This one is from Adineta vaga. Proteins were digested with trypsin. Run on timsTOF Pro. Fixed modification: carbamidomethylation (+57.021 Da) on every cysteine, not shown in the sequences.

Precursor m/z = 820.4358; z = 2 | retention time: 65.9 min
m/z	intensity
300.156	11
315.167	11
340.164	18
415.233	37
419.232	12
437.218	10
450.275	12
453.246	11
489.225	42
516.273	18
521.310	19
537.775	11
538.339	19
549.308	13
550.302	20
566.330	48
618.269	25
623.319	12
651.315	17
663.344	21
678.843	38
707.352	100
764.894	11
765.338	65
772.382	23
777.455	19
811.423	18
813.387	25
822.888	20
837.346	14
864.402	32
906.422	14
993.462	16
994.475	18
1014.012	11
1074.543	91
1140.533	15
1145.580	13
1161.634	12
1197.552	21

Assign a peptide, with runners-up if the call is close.
LIGPNAPIVFEPGCR
Conf.: 0.99

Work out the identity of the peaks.
| m/z | ion |
|---|---|
| 489.225 | y4 |
| 618.269 | y5 +E |
| 765.338 | y6 +F |
| 864.402 | y7 +V |
| 1074.543 | y9 +PI |
| 537.775 | y9++ |
| 1145.580 | y10 +A |
| 678.843 | y12++ +PN |
| 707.352 | y13++ +G |
| 566.330 | b6 |
| 549.308 | b6-NH3 |
| 538.339 | a6 |
| 340.164 | int(GPNA) |

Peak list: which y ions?
y4, y5, y6, y7, y9, y10, y12 and y13.